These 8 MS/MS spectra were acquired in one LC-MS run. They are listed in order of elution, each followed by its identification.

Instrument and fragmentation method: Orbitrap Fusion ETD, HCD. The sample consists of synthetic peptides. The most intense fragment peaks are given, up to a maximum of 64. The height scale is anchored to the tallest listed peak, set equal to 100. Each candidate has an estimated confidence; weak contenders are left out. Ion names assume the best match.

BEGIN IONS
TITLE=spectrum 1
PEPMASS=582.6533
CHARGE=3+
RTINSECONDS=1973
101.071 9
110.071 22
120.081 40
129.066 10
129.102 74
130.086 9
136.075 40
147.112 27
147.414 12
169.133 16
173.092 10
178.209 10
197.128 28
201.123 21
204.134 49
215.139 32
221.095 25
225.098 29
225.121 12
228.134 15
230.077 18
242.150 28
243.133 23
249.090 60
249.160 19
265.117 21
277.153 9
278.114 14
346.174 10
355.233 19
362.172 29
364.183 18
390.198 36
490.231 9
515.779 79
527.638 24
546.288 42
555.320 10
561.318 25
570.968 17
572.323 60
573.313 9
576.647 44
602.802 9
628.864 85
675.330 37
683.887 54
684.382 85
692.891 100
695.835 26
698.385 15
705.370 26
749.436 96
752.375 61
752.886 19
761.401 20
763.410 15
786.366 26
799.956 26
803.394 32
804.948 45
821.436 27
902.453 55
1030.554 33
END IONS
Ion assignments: 147.112 (y(1)), 204.134 (y(2)), 390.198 (y(4)), 546.288 (y(6)), 675.330 (y(7)), 803.394 (y(8)), 902.453 (y(9)), 1030.554 (y(10)), 515.779 (y(10)^2), 572.323 (y(11)^2), 628.864 (y(12)^2), 692.891 (y(13)^2), 749.436 (y(14)^2), 799.956 (y(15)^2), 249.090 (b(2)), 362.172 (b(3)), 490.231 (b(4)), 129.102 (y(1)-H2O), 130.086 (y(1)-NH3), 786.366 (y(8)-NH3), 683.887 (y(13)-H2O^2), 684.382 (y(13)-NH3^2), 698.385 (b(6)-H2O), 221.095 (a(2)), 561.318 (prec-CH4SO^3), 576.647 (prec-H2O^3), 197.128 (internal TL-H2O), 215.139 (internal TL), 228.134 (internal VQ), 242.150 (internal LQ), 355.233 (internal LQL), 101.071 (Imm-Q)
Ranked matches:
* M(ox)TLQLIKVQEGVGEGK (confidence 0.99)
Chemical formula: C75H132N20O25S; Precursor neutral mass: 1744.938 Da

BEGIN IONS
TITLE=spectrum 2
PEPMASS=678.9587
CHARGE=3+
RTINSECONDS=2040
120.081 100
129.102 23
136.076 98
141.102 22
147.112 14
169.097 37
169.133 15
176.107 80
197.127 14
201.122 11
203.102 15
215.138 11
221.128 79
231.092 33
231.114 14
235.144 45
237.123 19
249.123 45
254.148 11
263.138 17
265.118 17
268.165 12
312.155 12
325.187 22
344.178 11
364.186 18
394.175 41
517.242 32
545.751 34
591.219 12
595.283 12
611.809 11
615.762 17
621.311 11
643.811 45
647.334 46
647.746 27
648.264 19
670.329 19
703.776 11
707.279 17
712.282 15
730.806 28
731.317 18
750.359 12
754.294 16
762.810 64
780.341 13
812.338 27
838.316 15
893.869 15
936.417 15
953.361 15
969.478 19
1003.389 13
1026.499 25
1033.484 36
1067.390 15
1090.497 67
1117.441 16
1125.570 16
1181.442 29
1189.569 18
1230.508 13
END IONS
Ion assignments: 147.112 (y(1)), 707.279 (y(5)), 838.316 (y(6)), 1067.390 (y(8)), 1181.442 (y(9)), 591.219 (y(9)^2), 712.282 (y(11)^2), 762.810 (y(12)^2), 812.338 (y(13)^2), 893.869 (y(14)^2), 249.123 (b(2)), 129.102 (y(1)-H2O), 1003.389 (y(8)-CH4SO), 1117.441 (y(9)-CH4SO), 1230.508 (y(10)-CH4SO), 703.776 (y(11)-NH3^2), 730.806 (y(12)-CH4SO^2), 754.294 (y(12)-NH3^2), 780.341 (y(13)-CH4SO^2), 231.114 (b(2)-H2O), 394.175 (b(3)-H2O), 221.128 (a(2)), 201.122 (internal VT), 203.102 (internal TE-CO), 231.092 (internal TE), 235.144 (internal YV-CO), 237.123 (internal TY-CO), 263.138 (internal YV), 265.118 (internal TY), 344.178 (internal TEL), 364.186 (internal TYV), 120.081 (Imm-F), 136.076 (Imm-Y), 731.317 (y(12)-CH4SO^2 iso1)
Ranked matches:
* FTYVTELNNDMEM(ox)M(ox)HK (confidence 0.90)
Chemical formula: C86H131N21O30S3; Precursor neutral mass: 2033.854 Da

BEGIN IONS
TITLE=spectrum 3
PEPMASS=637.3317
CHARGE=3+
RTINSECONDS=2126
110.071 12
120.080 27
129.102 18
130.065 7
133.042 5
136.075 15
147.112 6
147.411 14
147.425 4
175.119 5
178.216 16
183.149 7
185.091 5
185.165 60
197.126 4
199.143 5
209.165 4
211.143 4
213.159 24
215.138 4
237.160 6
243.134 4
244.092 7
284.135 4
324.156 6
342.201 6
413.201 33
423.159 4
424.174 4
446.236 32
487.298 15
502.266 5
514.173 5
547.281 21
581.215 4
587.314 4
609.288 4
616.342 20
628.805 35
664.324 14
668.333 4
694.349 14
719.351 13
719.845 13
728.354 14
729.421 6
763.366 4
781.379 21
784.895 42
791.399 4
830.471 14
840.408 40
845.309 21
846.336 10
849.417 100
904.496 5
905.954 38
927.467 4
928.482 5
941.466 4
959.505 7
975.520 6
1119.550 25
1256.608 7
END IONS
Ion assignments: 175.119 (y(1)), 487.298 (y(4)), 616.342 (y(5)), 729.421 (y(6)), 830.471 (y(7)), 959.505 (y(8)), 1119.550 (y(9)), 1256.608 (y(10)), 628.805 (y(10)^2), 664.324 (y(11)^2), 728.354 (y(12)^2), 784.895 (y(13)^2), 849.417 (y(14)^2), 905.954 (y(15)^2), 213.159 (b(2)), 342.201 (b(3)), 719.351 (y(12)-H2O^2), 719.845 (y(12)-NH3^2), 840.408 (y(14)-H2O^2), 185.165 (a(2)), 197.126 (internal TL-H2O), 215.138 (internal TL), 243.134 (internal LE), 110.071 (Imm-H), 133.042 (Imm-C(cam))
Ranked matches:
* VLELQAHC(cam)ETLEAQLR (confidence 0.99)
Chemical formula: C81H136N24O27S; Precursor neutral mass: 1908.973 Da
Looks chimeric with: TC(cam)DHPYAPWSFTPSSR, 3+, precursor 636.95. Ions: 446.236 (y(4)), 514.173 (b(4)), 547.281 (y(5)), 694.349 (y(6)), 781.379 (y(7))

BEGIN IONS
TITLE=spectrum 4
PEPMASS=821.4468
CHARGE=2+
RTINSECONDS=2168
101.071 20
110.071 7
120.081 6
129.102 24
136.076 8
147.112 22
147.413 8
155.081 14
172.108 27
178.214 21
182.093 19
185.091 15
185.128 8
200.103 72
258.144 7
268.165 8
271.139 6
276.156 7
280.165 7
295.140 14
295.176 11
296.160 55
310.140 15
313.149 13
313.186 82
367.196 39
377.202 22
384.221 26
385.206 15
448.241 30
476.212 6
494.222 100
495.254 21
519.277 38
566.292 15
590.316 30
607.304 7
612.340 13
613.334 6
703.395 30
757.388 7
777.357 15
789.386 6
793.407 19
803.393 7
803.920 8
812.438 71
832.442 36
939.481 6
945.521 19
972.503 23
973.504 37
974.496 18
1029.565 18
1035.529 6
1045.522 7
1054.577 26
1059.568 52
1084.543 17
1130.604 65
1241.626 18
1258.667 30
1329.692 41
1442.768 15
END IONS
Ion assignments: 147.112 (y(1)), 276.156 (y(2)), 377.202 (y(3)), 448.241 (y(4)), 519.277 (y(5)), 590.316 (y(6)), 703.395 (y(7)), 832.442 (y(8)), 945.521 (y(9)), 1059.568 (y(10)), 1130.604 (y(11)), 1258.667 (y(12)), 1329.692 (y(13)), 1442.768 (y(14)), 200.103 (b(2)), 313.186 (b(3)), 384.221 (b(4)), 939.481 (b(9)), 129.102 (y(1)-H2O), 258.144 (y(2)-H2O), 1241.626 (y(12)-NH3), 182.093 (b(2)-H2O), 295.176 (b(3)-H2O), 296.160 (b(3)-NH3), 367.196 (b(4)-NH3), 495.254 (b(5)-NH3), 566.292 (b(6)-NH3), 793.407 (b(8)-NH3), 1035.529 (b(10)-NH3), 101.071 (a(1)), 172.108 (a(2)), 812.438 (prec-H2O^2), 185.128 (internal AL), 271.139 (internal AQA), 385.206 (internal ELAA)
Ranked matches:
* QALAQANLELAAATEK (confidence 0.99)
Chemical formula: C70H120N20O25; Precursor neutral mass: 1640.879 Da

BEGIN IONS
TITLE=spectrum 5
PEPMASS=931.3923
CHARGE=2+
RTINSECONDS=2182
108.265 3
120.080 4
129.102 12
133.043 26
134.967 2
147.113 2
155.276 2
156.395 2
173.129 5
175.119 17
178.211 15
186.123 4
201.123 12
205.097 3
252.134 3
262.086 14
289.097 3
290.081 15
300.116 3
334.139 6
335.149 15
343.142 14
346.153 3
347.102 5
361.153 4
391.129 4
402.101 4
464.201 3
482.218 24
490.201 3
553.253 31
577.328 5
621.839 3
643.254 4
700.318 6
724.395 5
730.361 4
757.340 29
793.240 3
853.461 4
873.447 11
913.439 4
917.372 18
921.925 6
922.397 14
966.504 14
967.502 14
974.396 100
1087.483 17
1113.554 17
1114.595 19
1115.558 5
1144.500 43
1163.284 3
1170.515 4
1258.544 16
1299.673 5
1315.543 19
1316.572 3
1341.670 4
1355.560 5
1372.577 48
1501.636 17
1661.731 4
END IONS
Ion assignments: 175.119 (y(1)), 335.149 (y(2)), 482.218 (y(3)), 553.253 (y(4)), 700.318 (y(5)), 757.340 (y(6)), 917.372 (y(7)), 974.396 (y(8)), 1087.483 (y(9)), 1144.500 (y(10)), 1258.544 (y(11)), 1372.577 (y(13)), 1501.636 (y(14)), 201.123 (b(2)), 361.153 (b(3)), 490.201 (b(4)), 464.201 (y(3)-H2O), 1355.560 (y(13)-NH3), 343.142 (b(3)-H2O), 173.129 (a(2)), 205.097 (internal GF), 262.086 (internal TC(cam)), 290.081 (internal C(cam)E), 347.102 (internal C(cam)EG), 391.129 (internal TC(cam)E), 120.080 (Imm-F), 133.043 (Imm-C(cam))
Ranked matches:
* VTC(cam)EGGNGLGC(cam)GFAFC(cam)R (confidence 0.99)
Chemical formula: C76H116N24O25S3; Precursor neutral mass: 1860.770 Da

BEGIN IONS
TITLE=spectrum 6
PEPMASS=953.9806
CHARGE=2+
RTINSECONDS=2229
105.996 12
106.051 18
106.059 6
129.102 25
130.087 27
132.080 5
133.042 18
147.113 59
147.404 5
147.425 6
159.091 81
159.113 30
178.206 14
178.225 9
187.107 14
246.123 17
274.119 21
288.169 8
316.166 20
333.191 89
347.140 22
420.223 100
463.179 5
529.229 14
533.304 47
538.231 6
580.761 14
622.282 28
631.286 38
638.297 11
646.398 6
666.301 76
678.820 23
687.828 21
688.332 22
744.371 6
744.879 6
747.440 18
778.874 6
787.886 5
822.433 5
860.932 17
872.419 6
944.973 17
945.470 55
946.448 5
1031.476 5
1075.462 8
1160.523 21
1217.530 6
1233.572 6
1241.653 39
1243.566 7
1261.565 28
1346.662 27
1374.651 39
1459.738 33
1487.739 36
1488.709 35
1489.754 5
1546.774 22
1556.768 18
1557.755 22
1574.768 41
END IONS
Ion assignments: 147.113 (y(1)), 333.191 (y(2)), 420.223 (y(3)), 533.304 (y(4)), 646.398 (y(5)), 747.440 (y(6)), 1241.653 (y(11)), 860.932 (y(14)^2), 187.107 (b(2)), 347.140 (b(3)), 666.301 (b(5)), 1031.476 (b(9)), 1160.523 (b(10)), 580.761 (b(10)^2), 1261.565 (b(11)), 631.286 (b(11)^2), 1374.651 (b(12)), 687.828 (b(12)^2), 1487.739 (b(13)), 744.371 (b(13)^2), 1574.768 (b(14)), 787.886 (b(14)^2), 129.102 (y(1)-H2O), 130.087 (y(1)-NH3), 316.166 (y(2)-NH3), 1243.566 (b(11)-H2O), 622.282 (b(11)-H2O^2), 678.820 (b(12)-H2O^2), 1556.768 (b(14)-H2O), 1557.755 (b(14)-NH3), 778.874 (b(14)-H2O^2), 872.419 (b(15)-NH3^2), 159.113 (a(2)), 1233.572 (a(11)), 1346.662 (a(12)), 1459.738 (a(13)), 1546.774 (a(14)), 944.973 (prec-H2O^2), 945.470 (prec-NH3^2), 246.123 (internal SW-CO), 274.119 (internal SW), 133.042 (Imm-C(cam)), 159.091 (Imm-W), 688.332 (b(12)^2 iso1), 744.879 (b(13)^2 iso1)
Ranked matches:
* SVC(cam)YRPPGNETLLSWK (confidence 0.99)
Chemical formula: C85H131N23O25S; Precursor neutral mass: 1905.947 Da

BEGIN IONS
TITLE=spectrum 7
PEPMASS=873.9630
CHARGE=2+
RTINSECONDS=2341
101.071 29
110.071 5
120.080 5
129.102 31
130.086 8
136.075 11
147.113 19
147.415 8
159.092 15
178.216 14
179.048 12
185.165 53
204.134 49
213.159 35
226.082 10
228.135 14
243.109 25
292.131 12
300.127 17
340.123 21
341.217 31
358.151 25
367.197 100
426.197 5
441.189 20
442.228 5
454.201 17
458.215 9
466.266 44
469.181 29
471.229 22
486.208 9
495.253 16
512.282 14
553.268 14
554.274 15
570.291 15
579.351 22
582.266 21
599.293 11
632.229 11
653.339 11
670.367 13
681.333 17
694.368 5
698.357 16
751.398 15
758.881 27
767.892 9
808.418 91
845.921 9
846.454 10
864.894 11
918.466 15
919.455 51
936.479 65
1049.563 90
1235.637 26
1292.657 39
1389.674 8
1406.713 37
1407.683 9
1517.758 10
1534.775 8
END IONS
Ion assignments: 147.113 (y(1)), 204.134 (y(2)), 367.197 (y(3)), 466.266 (y(4)), 579.351 (y(5)), 694.368 (y(6)), 751.398 (y(7)), 808.418 (y(8)), 936.479 (y(9)), 1049.563 (y(10)), 1235.637 (y(11)), 1292.657 (y(12)), 1406.713 (y(13)), 1534.775 (y(14)), 767.892 (y(14)^2), 213.159 (b(2)), 341.217 (b(3)), 512.282 (b(5)), 698.357 (b(6)), 129.102 (y(1)-H2O), 130.086 (y(1)-NH3), 918.466 (y(9)-H2O), 919.455 (y(9)-NH3), 1389.674 (y(13)-NH3), 758.881 (y(14)-H2O^2), 495.253 (b(5)-NH3), 681.333 (b(6)-NH3), 185.165 (a(2)), 670.367 (a(6)), 228.135 (internal VQ), 243.109 (internal QN), 300.127 (internal QNG), 358.151 (internal NGW), 471.229 (internal NGWI), 486.208 (internal QNGW), 101.071 (Imm-Q), 136.075 (Imm-Y), 159.092 (Imm-W)
Ranked matches:
* IVQNGWIQGGDIVYGK (confidence 0.99)
Chemical formula: C80H123N21O23; Precursor neutral mass: 1745.911 Da

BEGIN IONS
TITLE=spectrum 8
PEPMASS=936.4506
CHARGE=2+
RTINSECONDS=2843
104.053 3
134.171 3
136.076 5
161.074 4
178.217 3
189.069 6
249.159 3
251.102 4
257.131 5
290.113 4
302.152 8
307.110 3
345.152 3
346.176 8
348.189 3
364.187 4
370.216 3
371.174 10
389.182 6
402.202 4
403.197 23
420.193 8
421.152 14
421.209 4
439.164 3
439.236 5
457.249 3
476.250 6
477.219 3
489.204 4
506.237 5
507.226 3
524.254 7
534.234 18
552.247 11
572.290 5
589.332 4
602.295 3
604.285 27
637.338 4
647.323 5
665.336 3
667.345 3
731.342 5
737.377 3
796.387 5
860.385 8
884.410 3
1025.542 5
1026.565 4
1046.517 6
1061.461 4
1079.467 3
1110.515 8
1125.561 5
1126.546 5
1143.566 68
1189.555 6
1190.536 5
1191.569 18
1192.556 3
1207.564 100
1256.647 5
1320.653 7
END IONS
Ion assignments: 348.189 (y(3)), 477.219 (y(4)), 737.377 (y(6)), 884.410 (y(7)), 507.226 (y(8)^2), 1110.515 (y(9)), 1207.564 (y(10)), 604.285 (y(10)^2), 1320.653 (y(11)), 189.069 (b(2)), 302.152 (b(3)), 389.182 (b(4)), 552.247 (b(5)), 665.336 (b(6)), 572.290 (y(5)-H2O), 1046.517 (y(9)-CH4SO), 1143.566 (y(10)-CH4SO), 1189.555 (y(10)-H2O), 1190.536 (y(10)-NH3), 1256.647 (y(11)-CH4SO), 371.174 (b(4)-H2O), 534.234 (b(5)-H2O), 647.323 (b(6)-H2O), 161.074 (a(2)), 524.254 (a(5)), 637.338 (a(6)), 251.102 (internal SY), 346.176 (internal LSY-H2O), 364.187 (internal LSY), 731.342 (internal PPEM(ox)FL), 104.053 (Imm-M), 136.076 (Imm-Y)
Ranked matches:
* GMLSYIPPEM(ox)FLESNK (confidence 0.99)
Chemical formula: C84H130N18O26S2; Precursor neutral mass: 1870.887 Da